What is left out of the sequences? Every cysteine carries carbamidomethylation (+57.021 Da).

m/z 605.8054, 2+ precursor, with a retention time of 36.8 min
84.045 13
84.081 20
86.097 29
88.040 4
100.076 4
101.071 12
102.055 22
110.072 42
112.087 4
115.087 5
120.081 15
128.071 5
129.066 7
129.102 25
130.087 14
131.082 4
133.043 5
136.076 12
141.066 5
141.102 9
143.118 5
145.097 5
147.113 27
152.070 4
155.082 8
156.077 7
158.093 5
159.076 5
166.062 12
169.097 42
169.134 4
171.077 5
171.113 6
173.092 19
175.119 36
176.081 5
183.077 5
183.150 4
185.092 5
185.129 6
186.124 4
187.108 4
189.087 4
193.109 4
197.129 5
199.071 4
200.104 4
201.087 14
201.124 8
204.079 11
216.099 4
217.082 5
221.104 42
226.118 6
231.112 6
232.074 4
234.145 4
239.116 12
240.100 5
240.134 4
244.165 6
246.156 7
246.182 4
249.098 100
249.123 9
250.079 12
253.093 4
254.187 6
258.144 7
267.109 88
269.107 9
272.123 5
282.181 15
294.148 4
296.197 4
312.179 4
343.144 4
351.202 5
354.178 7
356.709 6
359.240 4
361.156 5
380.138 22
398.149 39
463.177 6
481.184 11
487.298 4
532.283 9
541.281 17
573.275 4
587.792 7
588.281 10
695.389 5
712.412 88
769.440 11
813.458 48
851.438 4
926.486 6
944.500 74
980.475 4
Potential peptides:
1. EHMTPQQLAR | confident, 99%
Mods: none; Formula: C50H83N17O16S; Calculated monoisotopic mass: 1209.5924 Da; Source protein: HIG1 domain-containing protein (CELE_M05D6.5, Q21524); Residues: 28-37; Organism: Caenorhabditis elegans
Peak assignments:
84.045 → Imm-E-H2O
86.097 → Imm-L/I
101.071 → Imm-Q
102.055 → a1
110.072 → Imm-H
112.087 → Imm-R-NH3
158.093 → y1-NH3
175.119 → y1
185.129 → int(LA)
226.118 → int(PQ)
239.116 → a2
246.156 → y2
249.098 → b2-H2O
267.109 → b2
269.107 → int(HM)
354.178 → int(PQQ)
356.709 → y6(2+)
359.240 → y3
380.138 → b3-H2O
398.149 → b3
481.184 → b4-H2O
487.298 → y4
541.281 → y9(2+)
695.389 → y6-NH3
712.412 → y6
813.458 → y7
926.486 → y8-H2O
944.500 → y8

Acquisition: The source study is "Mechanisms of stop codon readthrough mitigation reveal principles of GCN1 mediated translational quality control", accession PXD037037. The study covers Caenorhabditis elegans and Homo sapiens. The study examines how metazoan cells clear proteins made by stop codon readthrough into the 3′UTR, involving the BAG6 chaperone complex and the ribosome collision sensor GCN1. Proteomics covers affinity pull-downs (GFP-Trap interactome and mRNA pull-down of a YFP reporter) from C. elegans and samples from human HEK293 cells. Cleavage enzyme: trypsin. MS/MS on Q Exactive HF, fragmentation by HCD.